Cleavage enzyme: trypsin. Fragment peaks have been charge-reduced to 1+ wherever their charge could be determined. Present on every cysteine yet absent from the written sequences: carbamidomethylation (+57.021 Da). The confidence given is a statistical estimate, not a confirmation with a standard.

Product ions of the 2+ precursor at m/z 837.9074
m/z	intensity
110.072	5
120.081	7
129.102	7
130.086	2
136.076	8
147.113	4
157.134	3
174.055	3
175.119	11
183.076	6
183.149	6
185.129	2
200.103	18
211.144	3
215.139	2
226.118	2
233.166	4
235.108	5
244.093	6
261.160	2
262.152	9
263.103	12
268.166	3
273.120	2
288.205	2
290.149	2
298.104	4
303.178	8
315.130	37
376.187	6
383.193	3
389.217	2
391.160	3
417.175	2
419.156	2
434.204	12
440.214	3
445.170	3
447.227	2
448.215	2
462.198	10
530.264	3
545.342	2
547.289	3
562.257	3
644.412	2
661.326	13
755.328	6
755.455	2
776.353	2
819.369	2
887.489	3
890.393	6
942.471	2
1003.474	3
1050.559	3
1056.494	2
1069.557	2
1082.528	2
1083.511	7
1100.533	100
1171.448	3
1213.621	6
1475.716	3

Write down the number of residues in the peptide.
A total of 15 residues.

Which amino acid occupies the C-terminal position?
R, that is, arginine.

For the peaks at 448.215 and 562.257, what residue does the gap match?
The spacing of 114.042 matches asparagine (N), whose residue mass is 114.043.

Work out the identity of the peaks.
175.12,y1 +R
262.15,y2 +S
448.22,y4 +GE
562.26,y5 +N
661.33,y6 +V
776.35,y7 +D
890.39,y8 +N
1003.47,y9 +I
1100.53,y10 +P
1213.62,y11 +I
1475.72,y13 +DF
200.10,b2 +AQ
315.13,b3 +D
462.20,b4 +F
1082.53,y10-18
1083.51,y10-17
183.08,b2-17
298.10,b3-17
445.17,b4-17
434.20,a4
183.15,int. IP-28
211.14,int. IP
233.17,int. FI-28
235.11,int. DF-28
244.09,int. QD
261.16,int. FI
263.10,int. DF
376.19,int. DFI
391.16,int. QDF
440.21,int. PIND
120.08,imm. F

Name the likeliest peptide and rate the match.
AQDFIPINDVNGESR
P(correct): 99%
Alternatives: none in contention

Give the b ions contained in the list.
b2, b3 and b4.

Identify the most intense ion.
The ion at m/z 1100.533 is y10, corresponding to the last 10 residues (PINDVNGESR), charge 1+.